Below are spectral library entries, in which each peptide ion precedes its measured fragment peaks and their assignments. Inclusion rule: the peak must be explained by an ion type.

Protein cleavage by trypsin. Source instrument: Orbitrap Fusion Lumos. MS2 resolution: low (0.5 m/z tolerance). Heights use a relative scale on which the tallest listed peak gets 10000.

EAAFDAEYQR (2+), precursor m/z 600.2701
102.11|643 [a1]
120.08|7342 [immonium F]
173.11|3292 [a2]
175.15|2541 [y1]
183.13|1309 [b2-H2O]
201.13|3596 [b2]
272.17|1389 [b3]
303.13|860 [y2]
466.16|3248 [y3]
595.19|2536 [y4]
649.13|583 [y5-NH3]
666.25|7472 [y5]
764.32|706 [y6-NH3]
781.29|10000 [y6]
928.34|2476 [y7]
999.39|802 [y8]
Confidence: high, 99%